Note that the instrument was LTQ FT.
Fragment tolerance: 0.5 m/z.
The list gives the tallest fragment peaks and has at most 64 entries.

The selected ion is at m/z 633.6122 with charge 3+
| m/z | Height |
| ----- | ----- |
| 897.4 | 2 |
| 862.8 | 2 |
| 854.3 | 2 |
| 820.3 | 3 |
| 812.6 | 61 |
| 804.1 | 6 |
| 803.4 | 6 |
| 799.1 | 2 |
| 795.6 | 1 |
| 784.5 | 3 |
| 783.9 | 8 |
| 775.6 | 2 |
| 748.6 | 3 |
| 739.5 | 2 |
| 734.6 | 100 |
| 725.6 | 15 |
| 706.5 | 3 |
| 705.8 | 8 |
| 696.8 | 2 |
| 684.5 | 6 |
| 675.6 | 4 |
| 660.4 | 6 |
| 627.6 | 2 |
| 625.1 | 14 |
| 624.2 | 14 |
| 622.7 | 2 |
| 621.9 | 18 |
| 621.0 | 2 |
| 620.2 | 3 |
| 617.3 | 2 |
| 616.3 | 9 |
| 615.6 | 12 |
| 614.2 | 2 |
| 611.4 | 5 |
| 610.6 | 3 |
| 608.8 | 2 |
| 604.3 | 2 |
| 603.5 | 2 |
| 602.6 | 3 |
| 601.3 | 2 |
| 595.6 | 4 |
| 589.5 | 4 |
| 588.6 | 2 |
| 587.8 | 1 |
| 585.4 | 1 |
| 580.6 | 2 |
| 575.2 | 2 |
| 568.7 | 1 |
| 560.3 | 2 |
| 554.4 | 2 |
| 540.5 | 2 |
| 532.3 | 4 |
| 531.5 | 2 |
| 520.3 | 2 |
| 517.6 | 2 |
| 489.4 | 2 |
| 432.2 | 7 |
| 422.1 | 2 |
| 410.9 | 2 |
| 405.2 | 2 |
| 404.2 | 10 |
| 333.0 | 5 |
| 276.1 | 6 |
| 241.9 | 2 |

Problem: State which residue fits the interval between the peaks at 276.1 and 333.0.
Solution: The gap comes to 56.9. The residue that fits is glycine (G), residue mass 57.0.

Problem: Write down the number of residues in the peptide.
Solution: Residue count: 17.

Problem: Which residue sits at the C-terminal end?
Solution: Arginine, i.e. R.

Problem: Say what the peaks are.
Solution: [(276.1, "b2"), (333.0, "b3"), (404.2, "y3"), (405.2, "y3 13C"), (432.2, "b4"), (532.3, "y4"), (620.2, "b11++"), (660.4, "y6"), (684.5, "b13++"), (705.8, "y12++"), (725.6, "y13-H2O++"), (734.6, "y13++"), (783.9, "y14++"), (812.6, "y15++"), (820.3, "y7"), (862.8, "b16++")]

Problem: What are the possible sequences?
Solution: DC(+57.02)GVGFREGTC(+57.02)GAQTQR
Assignment confidence: 99%